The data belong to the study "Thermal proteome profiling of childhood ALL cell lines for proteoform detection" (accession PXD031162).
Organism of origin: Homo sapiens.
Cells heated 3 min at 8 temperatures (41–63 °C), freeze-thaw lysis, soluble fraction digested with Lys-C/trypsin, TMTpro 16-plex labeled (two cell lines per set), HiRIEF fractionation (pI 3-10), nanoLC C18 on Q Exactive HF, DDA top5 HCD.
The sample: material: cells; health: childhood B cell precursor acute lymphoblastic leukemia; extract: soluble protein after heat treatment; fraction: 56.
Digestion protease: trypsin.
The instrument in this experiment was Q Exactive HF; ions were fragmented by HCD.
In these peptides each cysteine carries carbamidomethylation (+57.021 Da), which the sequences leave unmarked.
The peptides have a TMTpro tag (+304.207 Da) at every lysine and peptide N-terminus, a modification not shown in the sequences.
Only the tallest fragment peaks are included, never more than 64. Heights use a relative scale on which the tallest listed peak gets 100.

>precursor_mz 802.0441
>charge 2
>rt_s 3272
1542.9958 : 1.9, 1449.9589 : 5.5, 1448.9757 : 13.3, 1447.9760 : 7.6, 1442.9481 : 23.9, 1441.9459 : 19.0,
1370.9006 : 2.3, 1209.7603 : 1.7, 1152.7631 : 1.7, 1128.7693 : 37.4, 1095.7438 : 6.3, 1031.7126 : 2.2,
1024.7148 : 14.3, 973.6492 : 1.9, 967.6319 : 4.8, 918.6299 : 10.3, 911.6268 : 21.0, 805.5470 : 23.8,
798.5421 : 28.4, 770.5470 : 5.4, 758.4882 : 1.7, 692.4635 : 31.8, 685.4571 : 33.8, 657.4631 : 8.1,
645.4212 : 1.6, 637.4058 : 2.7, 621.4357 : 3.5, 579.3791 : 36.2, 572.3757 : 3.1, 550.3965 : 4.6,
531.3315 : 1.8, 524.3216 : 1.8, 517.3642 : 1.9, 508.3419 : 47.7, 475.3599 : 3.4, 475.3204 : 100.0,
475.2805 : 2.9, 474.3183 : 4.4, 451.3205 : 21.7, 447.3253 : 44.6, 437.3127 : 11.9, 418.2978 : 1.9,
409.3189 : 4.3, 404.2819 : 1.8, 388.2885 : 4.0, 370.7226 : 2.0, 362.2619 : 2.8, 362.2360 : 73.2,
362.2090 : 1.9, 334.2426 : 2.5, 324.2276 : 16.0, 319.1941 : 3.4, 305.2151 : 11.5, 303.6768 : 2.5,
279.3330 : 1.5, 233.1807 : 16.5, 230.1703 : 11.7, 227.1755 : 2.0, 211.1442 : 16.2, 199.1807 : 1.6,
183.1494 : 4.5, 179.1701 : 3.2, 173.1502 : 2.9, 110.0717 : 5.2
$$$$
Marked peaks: y1 (451.3205), y2 (508.3419), y3 (579.3791), y4 (692.4635), y5 (805.5470), y6 (918.6299), y7 (1031.7126), y8 (1128.7693), y9++ (621.4357), b1 (362.2360), b2 (475.3204), b3 (572.3757), b4 (685.4571), b5 (798.5421), b6 (911.6268), b7 (1024.7148), b8 (1095.7438), b9 (1152.7631), a1 (334.2426), a2 (447.3253), a4 (657.4631), a5 (770.5470), int. IP-CO (183.1494), int. LI-CO (199.1807), int. IP (211.1442), int. LI (227.1755), int. IPL (324.2276), int. IPLI (437.3127), int. PLIIL (550.3965), whole tag (305.2151)
Hits:
1. GIPLIILAGK (confidence 0.99)
Mods: only the fixed ones
Chemical formula: C64[13C]14H137N13[15N]4O17
Error: +0.4 ppm
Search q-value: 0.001
Protein's organism: Homo sapiens
Termini: one end was not made by the enzyme
Residues whose order the peaks leave open: none